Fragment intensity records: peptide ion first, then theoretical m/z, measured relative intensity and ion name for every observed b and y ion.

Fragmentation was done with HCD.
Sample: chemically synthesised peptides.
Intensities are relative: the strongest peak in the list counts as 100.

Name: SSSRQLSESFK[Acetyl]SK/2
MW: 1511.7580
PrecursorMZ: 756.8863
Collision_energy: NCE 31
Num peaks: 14
147.113 39 y1
234.145 100 y2
404.250 54 y3
418.204 8 b4
481.731 9 b9^2
551.319 8 y4
638.351 34 y5
659.347 21 b6
854.425 28 y7
875.422 49 b8
962.454 29 b9
1109.522 76 b10
1279.628 92 b11
1366.660 46 b12

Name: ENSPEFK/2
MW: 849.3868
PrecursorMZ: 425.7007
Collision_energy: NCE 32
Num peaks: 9
147.113 58 y1
244.093 8 b2
260.642 25 y4^2
294.181 100 y2
304.158 7 y5^2
423.224 24 y3
520.277 82 y4
607.309 45 y5
721.352 8 y6

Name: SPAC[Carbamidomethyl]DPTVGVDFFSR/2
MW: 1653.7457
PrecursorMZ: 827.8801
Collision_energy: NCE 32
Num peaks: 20
175.119 5 y1
185.092 31 b2
256.129 29 b3
262.151 5 y2
409.219 5 y3
416.160 13 b4
531.187 37 b5
556.288 23 y4
562.790 7 y10^2
671.315 11 y5
729.287 2 b7
770.383 5 y6
784.364 6 y14^2
827.405 42 y7
926.473 11 y8
1027.521 9 y9
1124.573 100 y10
1239.600 19 y11
1399.631 12 y12
1470.668 9 y13

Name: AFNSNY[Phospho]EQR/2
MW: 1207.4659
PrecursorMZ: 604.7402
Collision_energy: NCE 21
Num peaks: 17
175.119 6 y1
219.113 28 b2
303.178 7 y2
333.156 18 b3
420.188 8 b4
432.220 9 y3
438.666 2 y6^2
495.687 100 y7^2
534.231 3 b5
569.222 20 y8^2
675.250 15 y4
777.260 3 b6
789.293 21 y5
876.325 44 y6
906.303 2 b7
990.368 45 y7
1034.362 3 b8